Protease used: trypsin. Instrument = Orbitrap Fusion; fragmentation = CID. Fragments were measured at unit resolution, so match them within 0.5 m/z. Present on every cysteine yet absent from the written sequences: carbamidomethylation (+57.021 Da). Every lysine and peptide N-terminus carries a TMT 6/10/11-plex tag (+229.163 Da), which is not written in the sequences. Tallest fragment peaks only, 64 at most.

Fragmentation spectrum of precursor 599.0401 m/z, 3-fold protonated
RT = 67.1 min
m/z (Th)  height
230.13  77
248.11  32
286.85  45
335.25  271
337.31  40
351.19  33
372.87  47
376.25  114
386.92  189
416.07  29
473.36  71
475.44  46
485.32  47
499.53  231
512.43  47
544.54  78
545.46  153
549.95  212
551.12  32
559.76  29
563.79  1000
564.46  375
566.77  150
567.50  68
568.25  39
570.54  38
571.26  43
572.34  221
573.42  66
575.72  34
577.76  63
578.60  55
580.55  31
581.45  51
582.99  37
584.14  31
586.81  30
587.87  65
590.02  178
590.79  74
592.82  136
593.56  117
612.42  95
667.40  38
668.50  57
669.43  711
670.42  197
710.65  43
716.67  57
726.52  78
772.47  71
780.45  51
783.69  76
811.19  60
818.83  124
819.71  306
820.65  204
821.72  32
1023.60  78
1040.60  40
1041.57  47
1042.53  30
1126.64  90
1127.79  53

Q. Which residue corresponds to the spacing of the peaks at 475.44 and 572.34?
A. They sit 96.90 apart, and that matches proline (P) (residue mass 97.05).

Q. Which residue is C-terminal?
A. K, lysine.

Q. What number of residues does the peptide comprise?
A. Its length is 10 residues.

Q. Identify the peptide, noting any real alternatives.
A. NKAPQEPPVK
Probability correct: 99%
Runners-up: nothing close

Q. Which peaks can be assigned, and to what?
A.
335.25	y(4)++
351.19	b(2)++
376.25	y(1)
386.92	b(3)++
475.44	y(2)
499.53	b(5)++
512.43	y(7)++
563.79	b(6)++
572.34	y(3)
573.42	y(3) isotope
612.42	b(7)++
669.43	y(4)
670.42	y(4) isotope
726.52	y(9)++
772.47	b(3)
780.45	y(5)-H2O
1023.60	y(7)
1126.64	b(6)
1127.79	b(6) isotope

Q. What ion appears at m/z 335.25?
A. Ion y(4)++ is the peak at m/z 335.25: the last 4 residues (PPVK), charge 2+.

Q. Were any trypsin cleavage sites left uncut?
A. The missed-cleavage count is 1, with no cut after K2.

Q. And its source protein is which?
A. Histone-lysine N-methyltransferase 2A (KMT2A, Q03164), residues 1138 to 1147.